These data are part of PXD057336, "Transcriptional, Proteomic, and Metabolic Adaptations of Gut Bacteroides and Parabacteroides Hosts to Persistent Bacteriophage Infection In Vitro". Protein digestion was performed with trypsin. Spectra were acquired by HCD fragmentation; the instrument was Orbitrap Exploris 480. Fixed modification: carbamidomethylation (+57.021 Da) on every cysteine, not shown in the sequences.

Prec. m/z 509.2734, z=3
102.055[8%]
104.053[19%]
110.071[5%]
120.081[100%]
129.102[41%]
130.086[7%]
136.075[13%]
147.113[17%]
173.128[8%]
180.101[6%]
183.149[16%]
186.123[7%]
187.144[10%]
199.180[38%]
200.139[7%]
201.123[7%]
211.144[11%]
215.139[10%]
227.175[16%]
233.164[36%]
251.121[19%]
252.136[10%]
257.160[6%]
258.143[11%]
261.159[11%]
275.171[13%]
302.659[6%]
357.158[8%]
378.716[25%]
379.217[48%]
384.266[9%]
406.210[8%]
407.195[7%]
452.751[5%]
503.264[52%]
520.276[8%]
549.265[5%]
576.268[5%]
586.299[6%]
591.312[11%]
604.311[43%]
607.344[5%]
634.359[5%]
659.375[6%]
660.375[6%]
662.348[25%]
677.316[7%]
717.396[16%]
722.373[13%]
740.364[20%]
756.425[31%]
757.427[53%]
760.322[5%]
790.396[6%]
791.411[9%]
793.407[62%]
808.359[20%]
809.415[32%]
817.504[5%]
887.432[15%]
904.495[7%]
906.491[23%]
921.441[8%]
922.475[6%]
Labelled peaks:
| m/z | ion |
|---|---|
| 104.053 | immonium M |
| 120.081 | immonium F |
| 129.102 | y1-H2O |
| 130.086 | y1-NH3 |
| 136.075 | immonium Y |
| 147.113 | y1 |
| 252.136 | y4²⁺ |
| 257.160 | y2-H2O |
| 258.143 | y2-NH3 |
| 275.171 | y2 |
| 302.659 | y5²⁺ |
| 357.158 | int PMQ |
| 406.210 | y3 |
| 407.195 | b3 |
| 452.751 | b8-H2O²⁺ |
| 503.264 | y4 |
| 520.276 | b4 |
| 586.299 | y5-H2O |
| 591.312 | b5 |
| 604.311 | y5 |
| 634.359 | a6 |
| 662.348 | b6 |
| 717.396 | y6 |
| 791.411 | b7-H2O |
| 809.415 | b7 |
| 904.495 | b8-H2O |
Best candidate: DKYIAAFITPMQK
Probability: 99%
PTMs: none
Mass error: -1.7 ppm
Stretches of unproven order: D1-Y3